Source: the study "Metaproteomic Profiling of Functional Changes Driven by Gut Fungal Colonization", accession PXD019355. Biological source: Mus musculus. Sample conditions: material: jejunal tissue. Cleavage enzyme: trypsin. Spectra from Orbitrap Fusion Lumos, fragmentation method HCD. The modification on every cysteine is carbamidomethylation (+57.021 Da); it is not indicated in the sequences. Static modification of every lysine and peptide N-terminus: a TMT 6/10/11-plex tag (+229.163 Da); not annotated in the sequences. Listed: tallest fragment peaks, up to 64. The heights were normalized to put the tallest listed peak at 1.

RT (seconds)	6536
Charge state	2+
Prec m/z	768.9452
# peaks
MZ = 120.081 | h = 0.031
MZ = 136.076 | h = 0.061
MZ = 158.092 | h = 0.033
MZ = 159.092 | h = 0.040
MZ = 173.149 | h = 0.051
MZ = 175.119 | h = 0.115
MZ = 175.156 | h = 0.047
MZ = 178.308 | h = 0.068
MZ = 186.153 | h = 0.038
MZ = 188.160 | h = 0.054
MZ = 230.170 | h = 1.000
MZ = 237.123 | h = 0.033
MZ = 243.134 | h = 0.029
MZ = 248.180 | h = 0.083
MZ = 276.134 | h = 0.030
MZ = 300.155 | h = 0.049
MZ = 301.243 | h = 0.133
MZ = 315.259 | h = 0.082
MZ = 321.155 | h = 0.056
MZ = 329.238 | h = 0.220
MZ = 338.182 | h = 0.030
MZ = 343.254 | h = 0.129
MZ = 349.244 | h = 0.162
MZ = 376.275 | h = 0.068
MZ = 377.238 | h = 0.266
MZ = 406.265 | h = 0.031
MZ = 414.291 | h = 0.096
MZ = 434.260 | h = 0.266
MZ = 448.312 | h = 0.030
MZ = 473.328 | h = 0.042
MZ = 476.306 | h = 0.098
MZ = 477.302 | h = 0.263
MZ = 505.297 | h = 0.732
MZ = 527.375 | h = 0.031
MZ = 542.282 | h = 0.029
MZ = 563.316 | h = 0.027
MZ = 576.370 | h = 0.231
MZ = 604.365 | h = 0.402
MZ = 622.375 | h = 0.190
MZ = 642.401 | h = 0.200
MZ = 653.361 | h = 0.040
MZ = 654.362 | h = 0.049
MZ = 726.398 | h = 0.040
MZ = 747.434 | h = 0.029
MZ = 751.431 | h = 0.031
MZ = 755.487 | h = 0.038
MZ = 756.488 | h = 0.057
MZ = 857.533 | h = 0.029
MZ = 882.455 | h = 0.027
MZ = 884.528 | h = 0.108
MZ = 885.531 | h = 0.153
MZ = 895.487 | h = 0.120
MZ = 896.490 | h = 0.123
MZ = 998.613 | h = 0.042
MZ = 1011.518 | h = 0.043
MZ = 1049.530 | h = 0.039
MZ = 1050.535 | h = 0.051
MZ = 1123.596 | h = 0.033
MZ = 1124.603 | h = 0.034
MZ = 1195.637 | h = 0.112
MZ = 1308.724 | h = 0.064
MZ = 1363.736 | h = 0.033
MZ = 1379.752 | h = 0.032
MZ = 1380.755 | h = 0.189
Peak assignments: y1 (175.119), y2 (338.182), y5 (653.361), y7 (895.487), y9 (1123.596), b1 (343.254), b2 (414.291), b3 (527.375), b4 (642.401), b5 (755.487), b6 (884.528), y1-17 (158.092), y2-17 (321.155), a1 (315.259), Y immonium (136.076), cleaved tag (230.170), y7 isotope (896.490), y9 isotope (1124.603)
Likeliest peptide: LALDIEITTYR (very high)
Modified residues: only the fixed ones; Chemical formula: C67[13C]4H118N15[15N]O21; Calculated monoisotopic mass: 1535.8762 Da; Mass error: -0.2 ppm; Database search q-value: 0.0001; Protein: Keratin, type II cytoskeletal 8 (Krt8, P11679); Residues: 388-398; Taxon: Mus musculus; Observed mass: 1535.876 Da